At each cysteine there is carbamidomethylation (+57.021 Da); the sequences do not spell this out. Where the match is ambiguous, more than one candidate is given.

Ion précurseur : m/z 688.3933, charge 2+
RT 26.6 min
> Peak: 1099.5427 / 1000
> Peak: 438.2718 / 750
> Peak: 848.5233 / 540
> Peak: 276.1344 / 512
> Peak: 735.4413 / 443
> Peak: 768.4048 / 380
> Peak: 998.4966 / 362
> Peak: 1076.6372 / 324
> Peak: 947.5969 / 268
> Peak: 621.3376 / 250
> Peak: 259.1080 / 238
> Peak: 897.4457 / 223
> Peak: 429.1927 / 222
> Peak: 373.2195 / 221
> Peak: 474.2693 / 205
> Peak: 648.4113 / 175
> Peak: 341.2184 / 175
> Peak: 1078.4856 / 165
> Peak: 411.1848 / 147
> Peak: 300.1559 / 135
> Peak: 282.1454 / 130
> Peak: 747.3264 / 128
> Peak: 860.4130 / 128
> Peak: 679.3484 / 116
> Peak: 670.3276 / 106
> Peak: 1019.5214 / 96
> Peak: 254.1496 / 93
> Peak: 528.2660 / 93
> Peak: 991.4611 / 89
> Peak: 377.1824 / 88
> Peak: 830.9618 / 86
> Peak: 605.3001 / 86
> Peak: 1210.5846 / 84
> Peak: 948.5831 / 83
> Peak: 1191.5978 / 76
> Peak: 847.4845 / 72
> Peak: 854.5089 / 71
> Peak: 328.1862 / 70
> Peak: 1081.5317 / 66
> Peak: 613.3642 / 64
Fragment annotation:
* 341.2184 = y3 +PPK
* 438.2718 = y4 +P
* 648.4113 = y6 +PL
* 735.4413 = y7 +S
* 848.5233 = y8 +L
* 947.5969 = y9 +V
* 1076.6372 = y10 +E
* 300.1559 = b3 +EAV
* 429.1927 = b4 +E
* 528.2660 = b5 +V
* 282.1454 = b3-H2O
* 411.1848 = b4-H2O
* 328.1862 = VEV internal
Potential peptides:
1. EAVEVLSPLPPPK [99%]
Calculated monoisotopic mass: 1374.7759 Da; Share of listed intensity explained: 41%; Protein: DEAD/DEAH box helicase (MXAN_4864, Q1D2V0); Residues: 475-487

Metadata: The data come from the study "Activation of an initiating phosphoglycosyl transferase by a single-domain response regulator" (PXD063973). The sample is from Myxococcus xanthus DK 1622. Recorded for this sample: strain: DK1622 background; material: cells. The enzyme used for digestion was trypsin. Instrument: Orbitrap Exploris 480 (fragmentation by HCD).